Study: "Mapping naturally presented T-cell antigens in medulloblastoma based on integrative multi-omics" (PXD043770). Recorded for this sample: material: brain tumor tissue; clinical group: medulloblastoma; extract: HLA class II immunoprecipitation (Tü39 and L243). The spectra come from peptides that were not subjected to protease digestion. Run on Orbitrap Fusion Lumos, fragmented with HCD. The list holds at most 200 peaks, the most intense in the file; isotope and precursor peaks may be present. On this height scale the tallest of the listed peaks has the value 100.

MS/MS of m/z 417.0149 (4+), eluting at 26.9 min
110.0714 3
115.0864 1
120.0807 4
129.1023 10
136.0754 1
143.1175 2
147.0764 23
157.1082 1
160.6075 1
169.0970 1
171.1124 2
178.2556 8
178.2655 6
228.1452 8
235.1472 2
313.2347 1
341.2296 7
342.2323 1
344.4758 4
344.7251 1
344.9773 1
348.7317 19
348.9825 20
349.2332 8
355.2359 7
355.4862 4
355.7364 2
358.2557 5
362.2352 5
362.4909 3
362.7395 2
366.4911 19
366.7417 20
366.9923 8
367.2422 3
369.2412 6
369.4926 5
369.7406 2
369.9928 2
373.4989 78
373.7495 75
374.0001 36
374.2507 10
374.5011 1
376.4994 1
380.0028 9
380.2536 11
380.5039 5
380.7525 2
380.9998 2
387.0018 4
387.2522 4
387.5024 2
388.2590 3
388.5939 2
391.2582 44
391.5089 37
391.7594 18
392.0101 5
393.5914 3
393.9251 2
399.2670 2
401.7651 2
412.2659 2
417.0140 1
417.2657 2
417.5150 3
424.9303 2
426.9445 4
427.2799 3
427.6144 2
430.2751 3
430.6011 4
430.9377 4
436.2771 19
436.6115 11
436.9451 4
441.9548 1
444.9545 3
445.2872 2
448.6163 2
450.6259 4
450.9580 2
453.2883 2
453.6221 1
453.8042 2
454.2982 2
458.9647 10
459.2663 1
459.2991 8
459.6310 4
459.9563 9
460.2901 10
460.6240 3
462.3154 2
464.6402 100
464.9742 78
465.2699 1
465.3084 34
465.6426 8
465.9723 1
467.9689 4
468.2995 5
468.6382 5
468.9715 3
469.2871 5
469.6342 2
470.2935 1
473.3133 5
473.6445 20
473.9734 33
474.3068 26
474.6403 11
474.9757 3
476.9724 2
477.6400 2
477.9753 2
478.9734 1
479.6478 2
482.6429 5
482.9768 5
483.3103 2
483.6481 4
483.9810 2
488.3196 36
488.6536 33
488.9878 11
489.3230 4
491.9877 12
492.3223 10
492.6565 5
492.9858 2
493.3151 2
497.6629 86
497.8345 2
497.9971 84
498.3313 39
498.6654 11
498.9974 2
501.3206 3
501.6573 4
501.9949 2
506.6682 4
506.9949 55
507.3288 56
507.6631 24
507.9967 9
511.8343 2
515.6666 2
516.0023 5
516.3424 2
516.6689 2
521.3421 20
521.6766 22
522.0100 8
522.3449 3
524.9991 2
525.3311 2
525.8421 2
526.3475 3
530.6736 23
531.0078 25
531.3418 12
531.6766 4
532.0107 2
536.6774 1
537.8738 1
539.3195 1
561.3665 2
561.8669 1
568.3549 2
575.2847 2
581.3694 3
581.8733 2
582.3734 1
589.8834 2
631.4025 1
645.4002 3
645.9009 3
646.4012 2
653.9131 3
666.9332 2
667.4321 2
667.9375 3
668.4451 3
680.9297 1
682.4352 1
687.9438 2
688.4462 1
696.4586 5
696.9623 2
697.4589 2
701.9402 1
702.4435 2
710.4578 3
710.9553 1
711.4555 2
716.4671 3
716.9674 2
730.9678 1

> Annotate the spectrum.
y2 (147.0764); b2 (228.1452); b4++ (235.1472); a3 (313.2347); b3 (341.2296); b3 13C (342.2323); b10+++ (393.5914); b10+++ 13C (393.9251); b7++ (412.2659); precursor++++ (417.0140); precursor++++ 13C (417.2657); precursor++++ 13C2 (417.5150); b11+++ (436.2771); b11+++ 13C (436.6115); b11+++ 13C2 (436.9451); b4 (469.2871); b4 13C (470.2935); b12+++ (473.9734); b12+++ 13C (474.3068); b12+++ 13C2 (474.6403); b12+++ 13C3 (474.9757); b13+++ (506.9949); b13+++ 13C (507.3288); b13+++ 13C2 (507.6631); b13+++ 13C3 (507.9967); b14+++ (530.6736); b14+++ 13C (531.0078); b14+++ 13C2 (531.3418); b14+++ 13C3 (531.6766); b5 (568.3549); b10-NH3++ (581.3694); b10-NH3++ 13C (581.8733); b10-NH3++ 13C2 (582.3734); b10++ (589.8834); b11-NH3++ (645.4002); b11-NH3++ 13C (645.9009); b11-NH3++ 13C2 (646.4012); b11++ (653.9131); b12-NH3++ (701.9402); b12++ (710.4578); b12++ 13C (710.9553); b12++ 13C2 (711.4555)

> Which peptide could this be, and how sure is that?
RALQVVRARKQIVAG 99%

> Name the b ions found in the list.
b2, b3, b4, b5, b7, b10, b11, b12, b13 and b14.

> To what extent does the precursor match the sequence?
We calculate m/z 417.0153, so the error is -1.0 ppm.

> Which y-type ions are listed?
y2.